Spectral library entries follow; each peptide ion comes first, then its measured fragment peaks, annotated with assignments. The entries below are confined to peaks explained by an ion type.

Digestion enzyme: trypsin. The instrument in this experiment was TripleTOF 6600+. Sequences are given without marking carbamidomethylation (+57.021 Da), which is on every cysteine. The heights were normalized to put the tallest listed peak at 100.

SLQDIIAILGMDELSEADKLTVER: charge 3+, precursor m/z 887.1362
173.126|38 = a2+
175.120|13 = y1+
183.109|5 = b2-H2O+
201.121|14 = b2+
227.176|5 = internal-II
284.194|5 = internal-ILG
329.177|15 = b3+
357.177|11 = internal-LQD
413.236|16 = internal-DIIA
426.199|11 = b4-H2O+
444.205|48 = b4+
539.275|18 = b5-H2O+
557.289|39 = b5+
670.382|16 = b6+
723.395|7 = b7-H2O+
741.423|14 = b7+
818.395|18 = y14++
854.500|9 = b8+
894.437|7 = y16-H2O++
1043.537|7 = y9-NH3+
1060.576|16 = y9+
1108.588|14 = y20++
1147.596|30 = y10+
1230.130|9 = y22++
1260.677|11 = y11+
1371.697|5 = y12-H2O+
1389.727|25 = y12+
1487.728|5 = y13-NH3+
1692.801|100 = y15+
1805.891|41 = y16+
1918.983|50 = y17+
1990.015|84 = y18+
2103.104|66 = y19+
2331.207|27 = y21+
Est. probability: 0.99

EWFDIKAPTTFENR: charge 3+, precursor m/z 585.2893
120.079|62 = immonium F
263.103|38 = internal-FD
288.134|38 = a2+
298.120|88 = b2-H2O+
316.133|25 = b2+
418.207|25 = y3+
432.719|25 = y7++
468.226|25 = y8++
523.275|38 = y9-H2O++
532.289|25 = y9++
565.272|50 = y4+
588.824|38 = y10++
666.319|75 = y5+
719.873|50 = y12++
864.409|100 = y7+
872.424|63 = b7-H2O+
935.463|62 = y8+
1291.653|38 = y11+
Est. probability: 0.99